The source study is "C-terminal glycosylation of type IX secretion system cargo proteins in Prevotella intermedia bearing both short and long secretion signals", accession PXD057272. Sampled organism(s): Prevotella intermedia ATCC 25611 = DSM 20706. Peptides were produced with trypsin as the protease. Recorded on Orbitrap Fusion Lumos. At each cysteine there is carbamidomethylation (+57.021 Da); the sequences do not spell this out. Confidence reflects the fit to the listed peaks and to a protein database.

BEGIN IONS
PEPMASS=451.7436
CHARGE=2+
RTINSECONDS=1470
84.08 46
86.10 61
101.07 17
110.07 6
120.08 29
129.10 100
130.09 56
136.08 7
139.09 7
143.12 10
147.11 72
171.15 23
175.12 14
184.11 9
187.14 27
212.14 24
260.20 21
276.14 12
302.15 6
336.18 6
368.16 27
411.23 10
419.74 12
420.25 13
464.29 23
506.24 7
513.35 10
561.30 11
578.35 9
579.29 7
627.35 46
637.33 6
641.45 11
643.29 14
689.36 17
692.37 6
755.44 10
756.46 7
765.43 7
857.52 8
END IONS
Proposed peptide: M[Oxidation]KYGFIK
Certainty: 0.99
Mods: oxidation on M1 | Monoisotopic mass: 901.4732 Da | Precursor mass error: -0.6 ppm | Backbone bonds with an ion: 5 of 6 | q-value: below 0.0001 | Source protein: Glutamine-dependent NAD(+) synthetase (nadE, A0A2D3LMP4) | Position in protein: 1-7 | Organism: Prevotella intermedia | Measured neutral mass: 901.473 Da
Matched peaks: 84.08: immonium K-NH3, 86.10: immonium L/I, 120.08: immonium F, 129.10: y1-H2O, 130.09: y1-NH3, 136.08: immonium Y, 147.11: y1, 212.14: b2-CH4SO, 260.20: y2, 276.14: b2, 368.16: int. YGF, 419.74: p-CH4SO^2, 420.25: p-CH4SO^2 iso1, 464.29: y4, 579.29: b5-CH4SO, 627.35: y5, 643.29: b5, 692.37: b6-CH4SO, 755.44: y6